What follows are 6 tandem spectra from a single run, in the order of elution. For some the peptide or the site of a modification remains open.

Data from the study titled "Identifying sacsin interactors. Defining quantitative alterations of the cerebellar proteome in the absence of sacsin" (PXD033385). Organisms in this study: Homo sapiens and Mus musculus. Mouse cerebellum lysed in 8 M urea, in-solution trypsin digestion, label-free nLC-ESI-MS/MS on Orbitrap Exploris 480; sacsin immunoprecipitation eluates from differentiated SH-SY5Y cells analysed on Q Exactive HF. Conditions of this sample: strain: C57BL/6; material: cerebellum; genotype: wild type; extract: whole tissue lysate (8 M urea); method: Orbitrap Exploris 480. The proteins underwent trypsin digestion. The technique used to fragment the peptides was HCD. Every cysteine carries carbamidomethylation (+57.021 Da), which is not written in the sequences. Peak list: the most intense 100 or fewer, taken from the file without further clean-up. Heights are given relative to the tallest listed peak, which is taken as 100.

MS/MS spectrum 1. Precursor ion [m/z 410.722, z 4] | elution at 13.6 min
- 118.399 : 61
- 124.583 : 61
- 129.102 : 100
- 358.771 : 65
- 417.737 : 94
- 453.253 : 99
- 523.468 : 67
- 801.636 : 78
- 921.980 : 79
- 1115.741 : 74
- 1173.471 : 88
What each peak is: 124.583: y2²⁺; 417.737: b7²⁺; 453.253: b8²⁺; 129.102: y1-H2O
Rank 1: RRPLHSSAMEVQTK (55%)

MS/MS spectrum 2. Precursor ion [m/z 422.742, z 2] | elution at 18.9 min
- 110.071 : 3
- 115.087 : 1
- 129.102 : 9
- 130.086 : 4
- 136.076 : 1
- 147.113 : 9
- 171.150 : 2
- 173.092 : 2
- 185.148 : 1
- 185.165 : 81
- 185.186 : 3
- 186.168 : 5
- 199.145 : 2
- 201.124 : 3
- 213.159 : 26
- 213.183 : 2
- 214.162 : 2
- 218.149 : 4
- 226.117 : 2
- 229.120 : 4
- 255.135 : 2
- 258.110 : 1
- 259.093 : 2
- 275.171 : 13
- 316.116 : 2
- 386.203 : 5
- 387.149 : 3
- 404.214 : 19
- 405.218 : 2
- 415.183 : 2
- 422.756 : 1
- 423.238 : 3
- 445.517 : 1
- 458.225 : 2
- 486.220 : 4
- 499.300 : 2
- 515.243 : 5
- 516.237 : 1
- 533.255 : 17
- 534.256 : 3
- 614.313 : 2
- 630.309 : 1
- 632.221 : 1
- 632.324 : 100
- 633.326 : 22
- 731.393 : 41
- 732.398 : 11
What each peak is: 147.113: y1; 218.149: y2; 275.171: y3; 404.214: y4; 533.255: y5; 632.324: y6; 731.393: y7; 213.159: b2; 129.102: y1-H2O; 130.086: y1-NH3; 201.124: y2-NH3; 386.203: y4-H2O; 515.243: y5-H2O; 614.313: y6-H2O; 185.165: a2; 171.150: VV-CO internal; 199.145: VV internal; 229.120: VE internal; 258.110: EGA internal; 259.093: EE internal; 316.116: EEG internal; 387.149: EEGA internal; 415.183: VEEG internal; 186.168: a2 isotope; 214.162: b2 isotope; 405.218: y4 isotope; 534.256: y5 isotope; 633.326: y6 isotope; 732.398: y7 isotope
Rank 1: IVVEEGAK (99%)
Taxon: Mus musculus

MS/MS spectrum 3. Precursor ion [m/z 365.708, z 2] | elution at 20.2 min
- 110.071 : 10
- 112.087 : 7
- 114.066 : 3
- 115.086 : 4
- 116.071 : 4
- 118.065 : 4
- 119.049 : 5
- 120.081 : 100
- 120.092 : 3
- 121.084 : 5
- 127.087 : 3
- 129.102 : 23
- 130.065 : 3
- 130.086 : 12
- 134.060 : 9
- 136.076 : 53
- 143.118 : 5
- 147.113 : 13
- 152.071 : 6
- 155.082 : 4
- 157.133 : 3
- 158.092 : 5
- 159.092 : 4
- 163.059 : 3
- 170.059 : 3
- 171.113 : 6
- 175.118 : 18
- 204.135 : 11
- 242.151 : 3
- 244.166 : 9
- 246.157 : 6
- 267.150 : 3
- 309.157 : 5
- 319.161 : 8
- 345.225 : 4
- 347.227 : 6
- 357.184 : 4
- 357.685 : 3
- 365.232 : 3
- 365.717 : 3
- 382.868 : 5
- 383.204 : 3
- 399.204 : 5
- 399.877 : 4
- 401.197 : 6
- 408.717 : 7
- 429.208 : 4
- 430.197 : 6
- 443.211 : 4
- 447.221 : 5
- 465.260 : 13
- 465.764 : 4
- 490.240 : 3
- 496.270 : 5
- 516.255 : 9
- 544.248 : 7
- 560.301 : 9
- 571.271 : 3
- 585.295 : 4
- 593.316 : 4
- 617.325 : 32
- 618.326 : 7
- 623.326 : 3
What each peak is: 147.113: y1; 204.135: y2; 319.161: y3; 447.221: y4; 560.301: y5; 617.325: y6; 171.113: b2; 129.102: y1-H2O; 130.086: y1-NH3; 429.208: y4-H2O; 430.197: y4-NH3; 143.118: a2; 618.326: y6 isotope
Rank 1: LGLQDGK (95%)

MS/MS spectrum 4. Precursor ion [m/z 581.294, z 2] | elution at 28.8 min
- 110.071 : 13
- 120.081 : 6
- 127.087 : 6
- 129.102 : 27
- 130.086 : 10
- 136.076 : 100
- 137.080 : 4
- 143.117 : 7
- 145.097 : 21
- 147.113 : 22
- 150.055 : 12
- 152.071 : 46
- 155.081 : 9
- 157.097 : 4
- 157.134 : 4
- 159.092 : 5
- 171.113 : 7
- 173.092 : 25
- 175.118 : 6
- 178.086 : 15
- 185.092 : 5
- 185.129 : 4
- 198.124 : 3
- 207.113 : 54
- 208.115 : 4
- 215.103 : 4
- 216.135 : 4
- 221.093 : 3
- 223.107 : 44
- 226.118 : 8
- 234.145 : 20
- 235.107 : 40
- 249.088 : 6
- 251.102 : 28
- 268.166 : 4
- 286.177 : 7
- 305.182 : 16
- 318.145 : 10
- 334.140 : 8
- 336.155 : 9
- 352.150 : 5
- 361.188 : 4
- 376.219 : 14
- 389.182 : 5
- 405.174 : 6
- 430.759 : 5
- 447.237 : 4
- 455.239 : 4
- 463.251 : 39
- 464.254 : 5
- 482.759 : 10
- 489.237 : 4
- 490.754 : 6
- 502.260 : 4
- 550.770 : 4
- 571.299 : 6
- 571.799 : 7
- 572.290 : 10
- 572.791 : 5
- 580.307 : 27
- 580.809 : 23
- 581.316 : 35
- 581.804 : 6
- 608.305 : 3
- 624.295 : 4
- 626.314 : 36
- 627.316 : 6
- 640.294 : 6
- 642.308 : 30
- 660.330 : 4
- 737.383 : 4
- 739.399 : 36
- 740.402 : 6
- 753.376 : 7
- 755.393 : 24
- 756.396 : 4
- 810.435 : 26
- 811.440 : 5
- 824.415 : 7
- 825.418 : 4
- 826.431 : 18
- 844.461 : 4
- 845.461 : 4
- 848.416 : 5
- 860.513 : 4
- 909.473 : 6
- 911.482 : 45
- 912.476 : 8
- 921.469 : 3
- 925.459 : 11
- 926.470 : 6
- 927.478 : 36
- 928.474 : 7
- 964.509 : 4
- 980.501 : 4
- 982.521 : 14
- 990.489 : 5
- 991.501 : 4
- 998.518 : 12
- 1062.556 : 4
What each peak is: nothing assigned
Rank 1: not identified

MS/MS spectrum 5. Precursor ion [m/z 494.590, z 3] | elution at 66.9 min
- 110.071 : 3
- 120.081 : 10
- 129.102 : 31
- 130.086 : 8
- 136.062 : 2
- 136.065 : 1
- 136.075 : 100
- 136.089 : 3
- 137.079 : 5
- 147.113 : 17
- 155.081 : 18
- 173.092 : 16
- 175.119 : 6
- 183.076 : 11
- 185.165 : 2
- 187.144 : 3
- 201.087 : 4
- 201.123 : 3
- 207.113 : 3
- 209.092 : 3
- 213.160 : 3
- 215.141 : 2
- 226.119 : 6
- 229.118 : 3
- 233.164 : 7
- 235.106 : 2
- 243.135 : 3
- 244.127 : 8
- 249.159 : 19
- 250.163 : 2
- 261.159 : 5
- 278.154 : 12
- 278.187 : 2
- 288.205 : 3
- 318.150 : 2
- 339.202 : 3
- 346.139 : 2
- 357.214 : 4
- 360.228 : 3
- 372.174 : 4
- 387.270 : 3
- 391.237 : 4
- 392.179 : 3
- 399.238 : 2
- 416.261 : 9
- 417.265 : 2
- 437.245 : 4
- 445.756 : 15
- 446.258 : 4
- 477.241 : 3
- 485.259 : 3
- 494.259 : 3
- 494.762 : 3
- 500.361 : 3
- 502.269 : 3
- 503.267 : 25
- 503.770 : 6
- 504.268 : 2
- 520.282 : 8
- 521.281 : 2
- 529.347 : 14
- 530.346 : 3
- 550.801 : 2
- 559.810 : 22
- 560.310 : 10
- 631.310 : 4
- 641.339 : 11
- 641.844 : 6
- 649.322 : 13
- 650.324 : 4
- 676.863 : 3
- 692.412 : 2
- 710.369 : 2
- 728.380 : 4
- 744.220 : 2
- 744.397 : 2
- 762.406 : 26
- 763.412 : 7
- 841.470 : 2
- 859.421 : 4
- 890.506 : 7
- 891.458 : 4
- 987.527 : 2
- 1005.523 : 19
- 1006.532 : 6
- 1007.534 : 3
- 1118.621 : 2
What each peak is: nothing assigned
Rank 1: none found
A peptide near this m/z would explain some peaks: FIVLSNNYLQIR/3 at m/z 493.95, with 175.119: y1; 261.159: b2; 288.205: y2; 360.228: b3; 416.261: y3; 529.347: y4; 692.412: y5; 1007.534: y8

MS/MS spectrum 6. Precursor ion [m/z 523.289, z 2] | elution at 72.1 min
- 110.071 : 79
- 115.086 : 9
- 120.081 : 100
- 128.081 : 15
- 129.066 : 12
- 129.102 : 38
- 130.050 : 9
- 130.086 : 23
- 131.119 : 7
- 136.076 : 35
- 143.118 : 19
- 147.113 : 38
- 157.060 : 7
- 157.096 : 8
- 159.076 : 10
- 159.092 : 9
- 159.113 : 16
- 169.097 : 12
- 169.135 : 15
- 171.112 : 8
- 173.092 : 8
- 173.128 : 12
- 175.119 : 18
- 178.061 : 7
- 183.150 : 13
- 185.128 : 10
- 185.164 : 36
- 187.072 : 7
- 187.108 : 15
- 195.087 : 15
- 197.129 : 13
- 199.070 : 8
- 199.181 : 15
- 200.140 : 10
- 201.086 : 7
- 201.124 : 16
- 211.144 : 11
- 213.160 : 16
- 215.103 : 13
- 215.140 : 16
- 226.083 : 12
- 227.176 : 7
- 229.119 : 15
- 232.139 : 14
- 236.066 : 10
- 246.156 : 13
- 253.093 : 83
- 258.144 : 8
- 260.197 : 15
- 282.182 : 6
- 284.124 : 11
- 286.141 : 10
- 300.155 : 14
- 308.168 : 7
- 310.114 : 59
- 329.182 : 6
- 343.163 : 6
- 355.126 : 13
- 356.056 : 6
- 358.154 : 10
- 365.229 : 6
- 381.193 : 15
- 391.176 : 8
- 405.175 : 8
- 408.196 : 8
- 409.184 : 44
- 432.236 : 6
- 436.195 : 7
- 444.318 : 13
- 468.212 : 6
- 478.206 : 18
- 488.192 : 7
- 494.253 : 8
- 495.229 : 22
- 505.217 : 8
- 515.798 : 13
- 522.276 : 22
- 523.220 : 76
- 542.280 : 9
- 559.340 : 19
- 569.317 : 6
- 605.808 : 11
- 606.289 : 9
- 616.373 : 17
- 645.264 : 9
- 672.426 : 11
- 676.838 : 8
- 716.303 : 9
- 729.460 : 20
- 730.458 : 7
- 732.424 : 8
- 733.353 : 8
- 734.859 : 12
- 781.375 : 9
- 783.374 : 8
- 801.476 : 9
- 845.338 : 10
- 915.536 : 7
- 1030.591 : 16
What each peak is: nothing assigned
Rank 1: no peptide assigned